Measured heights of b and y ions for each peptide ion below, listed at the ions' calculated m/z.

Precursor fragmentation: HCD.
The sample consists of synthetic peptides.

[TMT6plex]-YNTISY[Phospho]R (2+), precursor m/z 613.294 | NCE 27
175.12	100	y1
393.23	71	b1
505.18	30	y3
507.28	38	b2
608.32	44	b3
618.26	28	y4
719.31	24	y5
721.41	86	b4
808.44	35	b5
833.36	60	y6
1051.47	36	b6

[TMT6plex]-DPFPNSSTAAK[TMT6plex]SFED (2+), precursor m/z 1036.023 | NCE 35
345.20	100	b1
442.25	13	b2
589.32	35	b3
686.37	2	b4
741.87	6	y12^2
787.93	13	b11^2
800.41	5	b5
815.40	3	y13^2
831.45	7	b12^2
854.45	14	y5
863.93	3	y14^2
887.45	4	b6
904.98	4	b13^2
925.48	14	y6
969.50	7	b14^2
974.48	3	b7
996.52	9	y7
1075.53	3	b8
1097.57	6	y8
1146.56	4	b9
1184.60	5	y9
1217.60	4	b10
1271.63	6	y10
1385.67	3	y11
1482.73	18	y12
1726.85	7	y14

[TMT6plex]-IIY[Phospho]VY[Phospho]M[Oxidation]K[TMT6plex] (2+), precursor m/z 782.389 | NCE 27
343.25	100	b1
376.28	40	y1
456.34	76	b2
523.31	8	y2
611.27	6	y6^2
699.37	23	b3
766.34	14	y3
798.44	11	b4
865.41	15	y4
1041.47	9	b5
1108.44	35	y5
1188.50	9	b6
1221.52	33	y6

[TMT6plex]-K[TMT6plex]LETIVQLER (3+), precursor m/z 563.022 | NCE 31
175.12	60	y1
294.22	21	b1^2
304.16	2	y2
350.76	18	b2^2
415.28	63	b3^2
417.25	3	y3
465.80	24	b4^2
522.35	42	b5^2
545.30	7	y4
571.88	61	b6^2
635.91	100	b7^2
644.37	14	y5
692.45	41	b8^2
756.97	66	b9^2
757.46	38	y6
858.50	23	y7
987.55	8	y8
1043.69	2	b5
1100.63	10	y9
1142.75	2	b6

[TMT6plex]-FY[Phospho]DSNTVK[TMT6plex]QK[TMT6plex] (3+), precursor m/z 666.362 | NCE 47
376.28	100	y1
377.24	67	b1
431.30	10	y3^2
480.83	4	y4^2
504.33	63	y2
620.27	16	b2
631.90	12	y7^2
735.30	62	b3
822.33	7	b4
861.59	13	y3
936.37	19	b5
960.66	7	y4

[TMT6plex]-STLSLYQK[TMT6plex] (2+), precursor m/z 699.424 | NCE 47
317.20	70	b1
376.28	51	y1
418.25	90	b2
504.33	34	y2
531.33	61	b3
618.37	100	b4
667.40	25	y3
731.45	25	b5
780.48	7	y4
867.51	11	y5
894.51	4	b6
980.60	2	y6